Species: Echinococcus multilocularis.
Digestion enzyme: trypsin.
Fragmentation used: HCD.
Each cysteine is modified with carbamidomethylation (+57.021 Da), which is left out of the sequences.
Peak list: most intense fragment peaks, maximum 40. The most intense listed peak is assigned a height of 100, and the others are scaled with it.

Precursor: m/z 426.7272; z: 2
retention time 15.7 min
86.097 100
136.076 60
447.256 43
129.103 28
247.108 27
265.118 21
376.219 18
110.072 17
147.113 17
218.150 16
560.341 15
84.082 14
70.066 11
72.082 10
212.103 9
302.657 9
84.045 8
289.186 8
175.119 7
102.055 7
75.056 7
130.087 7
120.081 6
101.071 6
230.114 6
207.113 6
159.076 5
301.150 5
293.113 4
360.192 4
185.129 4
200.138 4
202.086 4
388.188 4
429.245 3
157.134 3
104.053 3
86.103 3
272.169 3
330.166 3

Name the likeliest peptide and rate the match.
EYIASAAK - 0.99

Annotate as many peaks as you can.
y1 at 147.113 | y2 at 218.150 | y3 at 289.186 | y4 at 376.219 | y5 at 447.256 | y6 at 560.341 | b2 at 293.113 | y1-18 at 129.103 | y1-17 at 130.087 | y2-18 at 200.138 | y5-18 at 429.245 | b3-18 at 388.188 | a1 at 102.055 | a2 at 265.118 | internal IA-28 at 157.134 | internal AS at 159.076 | internal IA at 185.129 | internal ASA-18 at 212.103 | internal ASA at 230.114 | internal ASAA at 301.150 | imm(E-18) at 84.045 | imm(K-17) at 84.082 | imm(L/I) at 86.097 | imm(Y) at 136.076

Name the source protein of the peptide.
N ethylmaleimide sensitive factor attachment (EmuJ_000906800, A0A068YA79), residues 10 to 17.

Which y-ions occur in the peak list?
y1, y2, y3, y4, y5 and y6.

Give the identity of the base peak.
m/z 86.097 represents imm(L/I), namely the immonium ion of leucine or isoleucine.

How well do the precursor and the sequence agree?
A theoretical m/z of 426.7267 puts the error at +1.1 ppm.